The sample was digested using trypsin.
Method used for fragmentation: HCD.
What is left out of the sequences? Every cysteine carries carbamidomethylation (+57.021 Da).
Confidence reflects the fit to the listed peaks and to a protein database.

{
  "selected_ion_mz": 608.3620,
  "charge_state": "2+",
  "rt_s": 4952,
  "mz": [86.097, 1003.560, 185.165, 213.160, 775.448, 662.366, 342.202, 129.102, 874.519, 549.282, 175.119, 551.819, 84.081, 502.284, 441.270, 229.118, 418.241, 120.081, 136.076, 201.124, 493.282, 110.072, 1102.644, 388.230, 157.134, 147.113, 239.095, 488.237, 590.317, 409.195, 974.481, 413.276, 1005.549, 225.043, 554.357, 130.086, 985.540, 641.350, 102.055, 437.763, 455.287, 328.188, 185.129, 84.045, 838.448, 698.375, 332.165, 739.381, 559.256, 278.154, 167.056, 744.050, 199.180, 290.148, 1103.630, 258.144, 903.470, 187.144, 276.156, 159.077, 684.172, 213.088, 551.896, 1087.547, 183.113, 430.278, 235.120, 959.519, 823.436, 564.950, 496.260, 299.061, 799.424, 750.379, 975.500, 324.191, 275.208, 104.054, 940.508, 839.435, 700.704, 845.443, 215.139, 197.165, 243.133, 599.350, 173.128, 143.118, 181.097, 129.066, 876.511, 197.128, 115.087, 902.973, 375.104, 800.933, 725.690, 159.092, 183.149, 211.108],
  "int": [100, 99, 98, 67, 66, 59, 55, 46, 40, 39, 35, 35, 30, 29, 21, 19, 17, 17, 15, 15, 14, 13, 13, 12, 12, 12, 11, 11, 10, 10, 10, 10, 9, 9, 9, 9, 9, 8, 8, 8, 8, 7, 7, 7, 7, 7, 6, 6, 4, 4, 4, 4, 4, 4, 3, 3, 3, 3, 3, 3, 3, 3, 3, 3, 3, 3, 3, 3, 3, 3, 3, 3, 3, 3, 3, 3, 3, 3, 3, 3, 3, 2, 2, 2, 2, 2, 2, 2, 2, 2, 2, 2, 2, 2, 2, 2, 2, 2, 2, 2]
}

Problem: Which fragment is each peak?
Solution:
- Imm-E-H2O, 84.045
- Imm-K-NH3, 84.081
- Imm-L/I, 86.097
- Imm-E, 102.055
- Imm-M, 104.054
- y1, 175.119
- a2, 185.165
- internal-VE-CO, 201.124
- internal-VE-H2O, 211.108
- b2, 213.160
- internal-VE, 229.118
- y2, 290.148
- b3-H2O, 324.191
- internal-VEV, 328.188
- b3, 342.202
- y6++, 388.230
- a4, 413.276
- y3, 418.241
- y7++, 437.763
- b4, 441.270
- internal-EVLL, 455.287
- y8-H2O++, 493.282
- y8++, 502.284
- y4, 549.282
- y9++, 551.819
- b5, 554.357
- p-H2O++, 599.350
- y5, 662.366
- y6, 775.448
- y7, 874.519
- y8, 1003.560

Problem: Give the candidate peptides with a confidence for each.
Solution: IVEVLLMKDR
Confidence: 0.99

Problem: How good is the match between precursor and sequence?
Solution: The theoretical m/z is 608.3601, which gives an error of +3.1 ppm.

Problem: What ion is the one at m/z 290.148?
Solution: m/z 290.148: y2, the last 2 residues (DR), charge 1+.

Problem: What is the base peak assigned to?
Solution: m/z 86.097 is labelled Imm-L/I, which refers to the immonium ion of leucine or isoleucine.

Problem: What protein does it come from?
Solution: RNA-binding motif protein, X chromosome (RBMX, P38159), residues 34 to 43; number of other genes with the same peptide: 1.